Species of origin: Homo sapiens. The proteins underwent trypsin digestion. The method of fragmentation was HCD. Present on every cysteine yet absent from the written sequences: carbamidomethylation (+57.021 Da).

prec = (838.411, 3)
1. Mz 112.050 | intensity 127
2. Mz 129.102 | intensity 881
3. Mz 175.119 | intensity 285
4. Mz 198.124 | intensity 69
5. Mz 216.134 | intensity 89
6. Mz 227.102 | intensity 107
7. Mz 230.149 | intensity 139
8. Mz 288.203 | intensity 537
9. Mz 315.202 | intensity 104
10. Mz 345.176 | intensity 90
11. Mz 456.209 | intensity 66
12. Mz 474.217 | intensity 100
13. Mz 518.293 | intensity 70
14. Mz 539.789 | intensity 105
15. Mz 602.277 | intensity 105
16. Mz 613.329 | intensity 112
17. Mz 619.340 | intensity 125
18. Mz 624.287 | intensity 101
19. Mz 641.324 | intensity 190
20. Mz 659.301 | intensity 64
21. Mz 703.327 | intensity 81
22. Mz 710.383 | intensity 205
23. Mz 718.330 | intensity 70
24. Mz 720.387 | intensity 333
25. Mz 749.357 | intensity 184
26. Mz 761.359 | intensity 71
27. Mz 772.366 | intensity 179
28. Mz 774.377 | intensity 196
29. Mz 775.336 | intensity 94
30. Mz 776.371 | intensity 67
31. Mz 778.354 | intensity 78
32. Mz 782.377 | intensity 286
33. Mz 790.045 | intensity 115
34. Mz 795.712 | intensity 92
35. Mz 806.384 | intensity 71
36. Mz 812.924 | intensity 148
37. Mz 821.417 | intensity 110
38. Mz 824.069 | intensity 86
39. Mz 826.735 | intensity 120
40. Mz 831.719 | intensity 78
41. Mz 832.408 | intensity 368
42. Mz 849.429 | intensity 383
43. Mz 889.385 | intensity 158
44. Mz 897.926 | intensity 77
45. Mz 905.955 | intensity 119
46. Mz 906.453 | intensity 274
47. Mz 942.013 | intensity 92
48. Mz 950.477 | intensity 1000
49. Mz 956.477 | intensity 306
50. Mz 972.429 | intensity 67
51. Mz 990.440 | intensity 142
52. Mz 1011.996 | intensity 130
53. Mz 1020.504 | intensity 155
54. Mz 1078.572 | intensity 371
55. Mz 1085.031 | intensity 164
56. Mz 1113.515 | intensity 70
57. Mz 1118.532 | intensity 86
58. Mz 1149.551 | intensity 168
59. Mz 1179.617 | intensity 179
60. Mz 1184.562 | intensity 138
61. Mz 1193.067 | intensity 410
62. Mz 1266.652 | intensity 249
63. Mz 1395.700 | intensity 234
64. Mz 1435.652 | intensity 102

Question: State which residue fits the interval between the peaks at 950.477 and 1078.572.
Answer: That is a gap of 128.095, so it matches lysine (K) (residue mass 128.095).

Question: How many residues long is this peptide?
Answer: It contains 22 residues.

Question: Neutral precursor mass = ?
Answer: 2512.211 Da, i.e. (m/z − 1.00728) × 3.

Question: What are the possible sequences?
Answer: KSEEQTGETKESTKTETTTEIR
Match probability: 99%
Other candidates: none in contention

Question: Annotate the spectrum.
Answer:
950.48: y8
288.20: y2
1193.07: y21(2+)
849.43: y7
1078.57: y9
832.41: precursor-H2O(3+)
720.39: y6
956.48: y17(2+)
782.38: b14(2+)
175.12: y1
1266.65: y11
1395.70: y12
1179.62: y10
1149.55: y20(2+)
1085.03: y19(2+)
889.39: b8
1020.50: y18(2+)
812.92: y14(2+)
990.44: b9
230.15: int(TK)
1184.56: y21-NH3(2+)
1012.00: y18-NH3(2+)
619.34: y5
905.96: y16(2+)
602.28: b5
539.79: y9(2+)
1435.65: b13
624.29: b11(2+)
474.22: b4
795.71: y21(3+)
345.18: b3
216.13: b2
1118.53: b10
703.33: b6
1113.52: b20(2+)
718.33: b13(2+)
518.29: y4
198.12: b2-H2O
972.43: b9-H2O
456.21: b4-H2O